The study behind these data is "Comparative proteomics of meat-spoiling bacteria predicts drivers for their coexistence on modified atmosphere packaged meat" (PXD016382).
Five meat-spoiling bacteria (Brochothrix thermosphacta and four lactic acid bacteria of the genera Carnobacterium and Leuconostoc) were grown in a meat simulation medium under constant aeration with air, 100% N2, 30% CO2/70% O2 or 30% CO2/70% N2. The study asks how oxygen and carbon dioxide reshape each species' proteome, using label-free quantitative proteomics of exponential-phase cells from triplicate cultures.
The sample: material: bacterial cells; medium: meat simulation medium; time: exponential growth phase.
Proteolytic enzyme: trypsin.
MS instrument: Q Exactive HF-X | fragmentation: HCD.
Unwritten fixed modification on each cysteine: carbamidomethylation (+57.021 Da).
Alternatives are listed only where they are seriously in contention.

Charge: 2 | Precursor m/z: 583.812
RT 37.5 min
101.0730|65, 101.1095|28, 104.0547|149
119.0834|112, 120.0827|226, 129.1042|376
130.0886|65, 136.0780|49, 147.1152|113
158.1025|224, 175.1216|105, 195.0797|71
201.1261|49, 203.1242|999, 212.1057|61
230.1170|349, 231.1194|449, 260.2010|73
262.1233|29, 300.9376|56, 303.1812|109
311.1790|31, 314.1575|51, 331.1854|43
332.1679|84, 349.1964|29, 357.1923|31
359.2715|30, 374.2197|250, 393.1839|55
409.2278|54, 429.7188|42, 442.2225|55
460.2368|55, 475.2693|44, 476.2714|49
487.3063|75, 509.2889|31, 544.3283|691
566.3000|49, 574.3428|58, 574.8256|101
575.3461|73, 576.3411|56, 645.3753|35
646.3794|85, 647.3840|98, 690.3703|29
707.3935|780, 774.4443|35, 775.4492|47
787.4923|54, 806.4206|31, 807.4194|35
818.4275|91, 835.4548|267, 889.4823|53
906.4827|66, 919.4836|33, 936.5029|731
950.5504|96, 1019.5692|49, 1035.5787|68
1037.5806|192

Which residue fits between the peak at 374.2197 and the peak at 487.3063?
The gap amounts to 113.0866; the matching residue is leucine or isoleucine (L/I) at residue mass 113.0841.

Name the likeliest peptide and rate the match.
MVTQYGIAGAR, 0.99

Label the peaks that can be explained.
a2 (203.12), y7 (707.39), y9 (936.50), y6 (544.33), b2 (231.12), int. TQ (230.12), y8 (835.45), y4 (374.22), imm(M) (104.05), y3 (303.18), y1 (175.12), y8-NH3 (818.43), b3 (332.17), y5 (487.31), y10 (1035.58), imm(Q) (101.07), int. TQ-H2O (212.11), y9-NH3++ (460.24), int. TQY (393.18), b4-H2O (442.22), b3-H2O (314.16), imm(Y) (136.08), int. VT (201.13), y9-NH3 (919.48), y10-H2O++ (509.29), y4-NH3 (357.19), y7-NH3 (690.37)